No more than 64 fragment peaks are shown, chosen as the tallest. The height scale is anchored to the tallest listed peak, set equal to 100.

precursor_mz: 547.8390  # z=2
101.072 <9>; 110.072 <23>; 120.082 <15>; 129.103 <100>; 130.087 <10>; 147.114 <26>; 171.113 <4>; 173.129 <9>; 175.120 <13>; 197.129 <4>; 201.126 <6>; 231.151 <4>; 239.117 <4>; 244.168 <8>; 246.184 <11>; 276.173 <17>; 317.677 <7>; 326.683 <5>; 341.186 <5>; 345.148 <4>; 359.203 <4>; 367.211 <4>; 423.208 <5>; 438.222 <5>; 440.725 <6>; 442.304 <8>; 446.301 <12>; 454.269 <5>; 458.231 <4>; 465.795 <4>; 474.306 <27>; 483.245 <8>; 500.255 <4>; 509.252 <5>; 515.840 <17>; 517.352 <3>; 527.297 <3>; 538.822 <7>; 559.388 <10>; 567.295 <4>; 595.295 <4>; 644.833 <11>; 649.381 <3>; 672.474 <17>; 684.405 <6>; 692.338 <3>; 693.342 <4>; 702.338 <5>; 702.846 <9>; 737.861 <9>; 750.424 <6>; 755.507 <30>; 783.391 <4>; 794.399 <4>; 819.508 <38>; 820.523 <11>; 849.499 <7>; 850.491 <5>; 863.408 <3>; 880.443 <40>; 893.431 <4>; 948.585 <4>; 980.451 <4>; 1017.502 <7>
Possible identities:
* FKM[+15.9949]LLTVVK | 99%
Mods: oxidation on M3 | Calculated mass: 1093.6569 Da | Precursor mass error: +5.9 ppm | Explained intensity: 54% | Backbone bonds with an ion: 8 of 8 | Source protein: Cupin domain protein (DEACI_0772, A0A8S0W3G4) | Location: 102-110 | Taxon: Acididesulfobacillus acetoxydans | Measured neutral mass: 1093.663 Da | Order not shown by the fragments: none
Annotated peaks: 147.114 y1 | 246.184 y2 | 446.301 y4 | 559.388 y5 | 672.474 y6 | 819.508 y7 | 474.306 y8²⁺ | 276.173 b2 | 423.208 b3 | 649.381 b5 | 750.424 b6 | 849.499 b7 | 129.103 y1-H2O | 130.087 y1-NH3 | 755.507 y7-CH4SO | 442.304 y8-CH4SO²⁺ | 465.795 y8-NH3²⁺ | 515.840 precursor-CH4SO²⁺ | 120.082 imm(F)
Likely interfering peptide: IGTSIQLADTGIHPGSGVGNHR, charge 4, m/z 547.54; its peaks: 171.113 b2 | 175.120 y1 | 483.245 y4 | 783.391 y8 | 880.443 y9 | 1017.502 y10

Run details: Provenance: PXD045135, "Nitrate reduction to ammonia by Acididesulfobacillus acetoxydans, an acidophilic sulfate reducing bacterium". Organism of origin: Acididesulfobacillus acetoxydans. Recorded for this sample: strain: DSM 29876; material: cells; medium: anoxic basal medium with glycerol and yeast extract; time: mid-exponential phase; treatment: nitrate as electron acceptor (20 mM nitrate). Proteolysis was carried out with trypsin. Spectra from Orbitrap Exploris 480, fragmentation method HCD.